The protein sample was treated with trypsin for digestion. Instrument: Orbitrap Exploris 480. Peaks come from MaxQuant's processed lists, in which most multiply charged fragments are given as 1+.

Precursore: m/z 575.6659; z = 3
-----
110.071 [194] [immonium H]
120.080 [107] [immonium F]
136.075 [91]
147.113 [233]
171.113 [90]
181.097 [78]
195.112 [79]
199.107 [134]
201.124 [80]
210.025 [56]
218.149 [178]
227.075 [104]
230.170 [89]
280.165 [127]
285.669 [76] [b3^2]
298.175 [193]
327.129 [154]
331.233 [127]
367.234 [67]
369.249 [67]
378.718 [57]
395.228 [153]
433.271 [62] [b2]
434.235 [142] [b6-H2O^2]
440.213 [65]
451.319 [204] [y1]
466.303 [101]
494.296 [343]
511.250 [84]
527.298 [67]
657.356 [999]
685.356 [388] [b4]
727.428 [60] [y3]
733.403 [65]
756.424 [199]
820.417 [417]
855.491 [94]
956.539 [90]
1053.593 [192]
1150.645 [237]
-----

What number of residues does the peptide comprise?
Peptide length = 10 residues.

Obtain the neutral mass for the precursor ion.
(m/z − 1.00728) × 3 = 1723.976 Da.

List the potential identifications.
[TMTpro]-AGHDVTLFEK[TMTpro]
Confidence: 0.98

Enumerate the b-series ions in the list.
b2, b3 and b4.

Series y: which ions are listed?
y1 and y3.

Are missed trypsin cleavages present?
None present.

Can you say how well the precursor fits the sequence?
That is an error of +0.3 ppm, since the calculated m/z is 575.6657.